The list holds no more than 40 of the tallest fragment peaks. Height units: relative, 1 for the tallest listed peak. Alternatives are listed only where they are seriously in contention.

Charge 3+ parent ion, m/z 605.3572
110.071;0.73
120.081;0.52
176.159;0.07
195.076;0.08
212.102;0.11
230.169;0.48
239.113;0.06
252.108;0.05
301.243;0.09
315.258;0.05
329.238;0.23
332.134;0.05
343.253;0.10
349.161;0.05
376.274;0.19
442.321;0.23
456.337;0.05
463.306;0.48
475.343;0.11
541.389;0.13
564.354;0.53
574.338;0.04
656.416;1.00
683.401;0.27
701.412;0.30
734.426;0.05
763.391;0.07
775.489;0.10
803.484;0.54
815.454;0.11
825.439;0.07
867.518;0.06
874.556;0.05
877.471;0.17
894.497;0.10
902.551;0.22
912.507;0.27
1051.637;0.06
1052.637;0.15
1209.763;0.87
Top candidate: (+229.16)-VIVDFVPNHTSK(+229.16), 0.99
PTMs: a TMT 6/10/11-plex tag on the N-terminus and a TMT 6/10/11-plex tag on K12; Precursor error: -0.3 ppm; Intensity explained: 77%; Backbone bonds with an ion: 11 of 11; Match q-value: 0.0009; Measured neutral mass: 1813.050 Da
Assignments:
110.071;0.73 = imm H
120.081;0.52 = imm F
176.159;0.07 = ?
195.076;0.08 = ?
212.102;0.11 = PN internal
230.169;0.48 = whole tag
239.113;0.06 = HT internal
252.108;0.05 = NH internal
301.243;0.09 = a1
315.258;0.05 = ?
329.238;0.23 = b1
332.134;0.05 = ?
343.253;0.10 = ?
349.161;0.05 = PNH internal
376.274;0.19 = y1
442.321;0.23 = b2
456.337;0.05 = ?
463.306;0.48 = y2
475.343;0.11 = ?
541.389;0.13 = b3
564.354;0.53 = y3
574.338;0.04 = ?
656.416;1.00 = b4
683.401;0.27 = y4-H2O
701.412;0.30 = y4
734.426;0.05 = ?
763.391;0.07 = ?
775.489;0.10 = a5
803.484;0.54 = b5
815.454;0.11 = y5
825.439;0.07 = ?
867.518;0.06 = ?
874.556;0.05 = a6
877.471;0.17 = ?
894.497;0.10 = y6-H2O
902.551;0.22 = b6
912.507;0.27 = y6
1051.637;0.06 = ?
1052.637;0.15 = ?
1209.763;0.87 = ?

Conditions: organism=Nematostella vectensis. Sample conditions: material: decellularized mesoglea (extracellular matrix). The peptides result from digestion with trypsin. Analysis was carried out on Q Exactive.